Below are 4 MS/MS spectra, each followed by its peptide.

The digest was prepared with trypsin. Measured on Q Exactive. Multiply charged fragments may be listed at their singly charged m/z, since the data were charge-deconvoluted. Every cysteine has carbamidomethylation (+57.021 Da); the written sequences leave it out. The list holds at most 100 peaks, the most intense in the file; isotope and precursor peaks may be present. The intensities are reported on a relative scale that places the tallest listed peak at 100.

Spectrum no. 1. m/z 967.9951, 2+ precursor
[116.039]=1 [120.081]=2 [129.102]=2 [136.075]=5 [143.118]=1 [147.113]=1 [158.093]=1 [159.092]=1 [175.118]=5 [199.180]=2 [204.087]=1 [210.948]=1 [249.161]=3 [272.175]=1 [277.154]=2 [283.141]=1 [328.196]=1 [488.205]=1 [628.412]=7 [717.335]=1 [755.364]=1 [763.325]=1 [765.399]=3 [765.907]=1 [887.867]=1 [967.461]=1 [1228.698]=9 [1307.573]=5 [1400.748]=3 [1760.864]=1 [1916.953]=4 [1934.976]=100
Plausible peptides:
1. YLEEGDLSREDIVAGLR, probability 0.90
Interpreted peaks: imm(Y) (136.075), y1-NH3 (158.093), y1 (175.118), a2 (249.161), b2 (277.154), y3-NH3 (328.196), SRED internal (488.205), y6 (628.412), y14^2+ (765.399), y14^2+ isotope (765.907), y11 (1228.698), b11 (1307.573), y13 (1400.748), b16 (1760.864), precursor (1934.976)

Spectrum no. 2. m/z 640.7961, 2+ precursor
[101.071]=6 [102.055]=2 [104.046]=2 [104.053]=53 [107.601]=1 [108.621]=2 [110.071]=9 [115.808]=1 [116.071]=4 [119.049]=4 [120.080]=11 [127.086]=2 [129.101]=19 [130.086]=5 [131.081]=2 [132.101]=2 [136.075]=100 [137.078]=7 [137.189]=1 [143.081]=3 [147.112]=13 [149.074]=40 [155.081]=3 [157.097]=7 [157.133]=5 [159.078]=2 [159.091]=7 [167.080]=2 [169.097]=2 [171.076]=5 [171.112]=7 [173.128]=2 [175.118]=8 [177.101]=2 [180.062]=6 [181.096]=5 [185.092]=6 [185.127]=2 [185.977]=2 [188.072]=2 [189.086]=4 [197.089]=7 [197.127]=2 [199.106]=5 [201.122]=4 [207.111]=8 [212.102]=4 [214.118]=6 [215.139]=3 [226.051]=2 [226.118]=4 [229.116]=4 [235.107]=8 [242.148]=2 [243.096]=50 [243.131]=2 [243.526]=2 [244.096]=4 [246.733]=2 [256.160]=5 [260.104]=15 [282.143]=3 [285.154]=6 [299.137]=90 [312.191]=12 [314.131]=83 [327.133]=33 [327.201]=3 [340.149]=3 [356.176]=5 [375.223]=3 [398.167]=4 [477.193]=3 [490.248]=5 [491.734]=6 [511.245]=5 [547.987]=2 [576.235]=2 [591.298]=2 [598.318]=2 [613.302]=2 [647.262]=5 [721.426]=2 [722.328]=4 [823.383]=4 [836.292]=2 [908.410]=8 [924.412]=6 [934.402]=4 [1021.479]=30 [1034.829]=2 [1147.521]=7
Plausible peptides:
1. MQPTTMTDIDK, probability 0.99
Interpreted peaks: imm(Q) (101.071), imm(M) (104.053), y1-H2O (129.101), y1-NH3 (130.086), y1 (147.112), b2 (260.104), y3 (375.223), y4 (490.248), y9^2+ (511.245), y5 (591.298), y6 (722.328), y7 (823.383), y9 (1021.479)

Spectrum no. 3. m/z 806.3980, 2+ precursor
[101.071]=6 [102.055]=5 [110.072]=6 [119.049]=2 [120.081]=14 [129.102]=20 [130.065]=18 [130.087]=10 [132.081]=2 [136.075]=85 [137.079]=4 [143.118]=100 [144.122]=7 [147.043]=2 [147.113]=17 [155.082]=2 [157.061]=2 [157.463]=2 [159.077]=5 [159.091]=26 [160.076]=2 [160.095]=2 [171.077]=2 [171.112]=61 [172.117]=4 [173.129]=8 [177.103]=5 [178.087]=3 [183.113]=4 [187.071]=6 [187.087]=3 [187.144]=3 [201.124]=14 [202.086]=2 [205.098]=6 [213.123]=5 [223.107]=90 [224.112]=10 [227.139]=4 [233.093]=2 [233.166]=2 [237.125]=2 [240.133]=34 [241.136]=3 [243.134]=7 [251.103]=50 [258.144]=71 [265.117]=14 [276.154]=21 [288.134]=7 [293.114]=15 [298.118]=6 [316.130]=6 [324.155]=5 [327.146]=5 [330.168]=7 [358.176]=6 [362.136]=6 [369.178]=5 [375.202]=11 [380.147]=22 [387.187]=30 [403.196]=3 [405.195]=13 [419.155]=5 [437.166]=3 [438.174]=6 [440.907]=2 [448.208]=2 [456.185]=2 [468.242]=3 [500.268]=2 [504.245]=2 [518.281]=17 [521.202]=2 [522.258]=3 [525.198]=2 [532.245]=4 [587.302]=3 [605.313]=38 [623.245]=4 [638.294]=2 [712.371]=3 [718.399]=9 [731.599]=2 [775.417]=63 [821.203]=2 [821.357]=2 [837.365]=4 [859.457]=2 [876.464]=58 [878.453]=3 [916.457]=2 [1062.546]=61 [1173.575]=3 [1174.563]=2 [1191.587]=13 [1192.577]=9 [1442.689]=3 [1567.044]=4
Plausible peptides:
1. GISYEWTGLSLEEK, probability 0.99
Interpreted peaks: imm(E) (102.055), y1-H2O (129.102), y1-NH3 (130.087), imm(Y) (136.075), imm(Y) isotope (137.079), a2 (143.118), a2 isotope (144.122), y1 (147.113), TG internal (159.077), imm(W) (159.091), imm(W) isotope (160.095), b2 (171.112), b2 isotope (172.117), IS-CO internal (173.129), IS-H2O internal (183.113), IS internal (201.124), SY-CO internal (223.107), SY-CO internal isotope (224.112), SY-H2O internal (233.093), b3-H2O (240.133), b3-H2O isotope (241.136), LE internal (243.134), SY internal (251.103), b3 (258.144), YE-CO internal (265.117), y2 (276.154), WT internal (288.134), YE internal (293.114), EW-H2O internal (298.118), EW internal (316.130), SYE-H2O internal (362.136), SYE internal (380.147), y3-H2O (387.187), b4-H2O (403.196), y3 (405.195), y4-H2O (500.268), y4 (518.281), b5-H2O (532.245), y5-H2O (587.302), y5 (605.313), y6 (718.399), y7 (775.417), y8 (876.464), y9 (1062.546), y10-H2O (1173.575), y10-NH3 (1174.563), y10 (1191.587)

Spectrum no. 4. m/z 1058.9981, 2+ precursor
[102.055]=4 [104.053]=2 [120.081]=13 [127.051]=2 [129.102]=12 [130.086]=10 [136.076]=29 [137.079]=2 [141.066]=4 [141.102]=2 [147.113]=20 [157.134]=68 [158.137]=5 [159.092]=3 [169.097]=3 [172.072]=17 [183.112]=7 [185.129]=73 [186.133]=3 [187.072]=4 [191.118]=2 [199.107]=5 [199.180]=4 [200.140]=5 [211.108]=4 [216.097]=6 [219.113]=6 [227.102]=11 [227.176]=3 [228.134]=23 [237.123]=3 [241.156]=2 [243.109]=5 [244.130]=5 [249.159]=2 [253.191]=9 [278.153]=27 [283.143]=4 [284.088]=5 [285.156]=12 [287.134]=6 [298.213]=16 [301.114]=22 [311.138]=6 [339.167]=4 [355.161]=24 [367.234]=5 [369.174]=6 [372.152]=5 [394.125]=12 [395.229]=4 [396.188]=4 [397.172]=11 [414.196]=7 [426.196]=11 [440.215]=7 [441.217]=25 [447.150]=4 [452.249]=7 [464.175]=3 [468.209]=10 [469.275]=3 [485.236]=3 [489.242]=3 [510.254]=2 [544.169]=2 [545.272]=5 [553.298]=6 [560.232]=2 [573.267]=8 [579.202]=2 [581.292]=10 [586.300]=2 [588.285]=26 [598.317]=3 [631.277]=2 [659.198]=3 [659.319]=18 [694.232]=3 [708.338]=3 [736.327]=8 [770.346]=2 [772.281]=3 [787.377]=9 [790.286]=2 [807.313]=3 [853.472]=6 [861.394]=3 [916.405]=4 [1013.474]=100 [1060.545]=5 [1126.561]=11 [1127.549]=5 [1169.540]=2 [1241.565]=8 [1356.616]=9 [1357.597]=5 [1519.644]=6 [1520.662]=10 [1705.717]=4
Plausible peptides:
1. AILNGEYDDLPEQAFYMK, probability 0.99
Interpreted peaks: imm(E) (102.055), imm(M) (104.053), imm(F) (120.081), y1-H2O (129.102), y1-NH3 (130.086), imm(Y) (136.076), imm(Y) isotope (137.079), y1 (147.113), a2 (157.134), a2 isotope (158.137), NG internal (172.072), b2 (185.129), b2 isotope (186.133), GE internal (187.072), AF-CO internal (191.118), PE-CO internal (199.107), IL-CO internal (199.180), LN-CO internal (200.140), AF internal (219.113), PE internal (227.102), IL internal (227.176), LN internal (228.134), y2 (278.153), FY-CO internal (283.143), LNG internal (285.156), b3 (298.213), NGE internal (301.114), FY internal (311.138), PEQ internal (355.161), YDD internal (394.125), b4-NH3 (395.229), LNGE internal (414.196), PEQA internal (426.196), y3 (441.217), b5-NH3 (452.249), NGEY internal (464.175), b5 (469.275), PEQAF internal (573.267), b6-NH3 (581.292), y4 (588.285), b6 (598.317), y5 (659.319), PEQAFY internal (736.327), y6-NH3 (770.346), y6 (787.377), y8 (1013.474), y9 (1126.561), y11 (1356.616), y14 (1705.717)